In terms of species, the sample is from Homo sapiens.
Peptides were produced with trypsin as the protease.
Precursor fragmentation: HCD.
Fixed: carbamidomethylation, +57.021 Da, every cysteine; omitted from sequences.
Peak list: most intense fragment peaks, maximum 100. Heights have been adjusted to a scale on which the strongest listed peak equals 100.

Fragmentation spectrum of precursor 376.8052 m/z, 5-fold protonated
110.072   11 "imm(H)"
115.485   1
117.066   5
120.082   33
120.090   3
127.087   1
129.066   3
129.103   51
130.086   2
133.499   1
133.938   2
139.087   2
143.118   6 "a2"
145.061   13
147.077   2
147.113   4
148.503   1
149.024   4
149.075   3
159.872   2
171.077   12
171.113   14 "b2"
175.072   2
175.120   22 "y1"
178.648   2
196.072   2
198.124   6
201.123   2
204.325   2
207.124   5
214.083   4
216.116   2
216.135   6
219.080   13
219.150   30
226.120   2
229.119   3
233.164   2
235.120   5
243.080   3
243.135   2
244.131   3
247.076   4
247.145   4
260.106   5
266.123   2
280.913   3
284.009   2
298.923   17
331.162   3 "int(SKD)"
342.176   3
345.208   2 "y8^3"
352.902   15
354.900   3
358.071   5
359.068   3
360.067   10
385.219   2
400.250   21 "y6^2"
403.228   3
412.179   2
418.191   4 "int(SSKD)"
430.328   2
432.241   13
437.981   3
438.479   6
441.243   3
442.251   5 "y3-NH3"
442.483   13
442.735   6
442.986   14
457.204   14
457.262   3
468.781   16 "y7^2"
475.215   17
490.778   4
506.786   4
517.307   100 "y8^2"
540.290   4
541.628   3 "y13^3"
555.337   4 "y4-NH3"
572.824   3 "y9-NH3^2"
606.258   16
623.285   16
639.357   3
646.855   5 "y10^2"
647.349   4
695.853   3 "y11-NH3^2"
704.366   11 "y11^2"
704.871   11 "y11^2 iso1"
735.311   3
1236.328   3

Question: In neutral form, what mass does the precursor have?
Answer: Using (m/z − 1.00728) × 5, the mass is 1878.990 Da.

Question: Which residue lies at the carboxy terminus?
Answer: That is arginine (R).

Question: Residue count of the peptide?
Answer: Peptide length = 16 residues.

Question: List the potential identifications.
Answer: LGSSKDMQPHNILQRR 0.99

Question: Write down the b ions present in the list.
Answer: b2.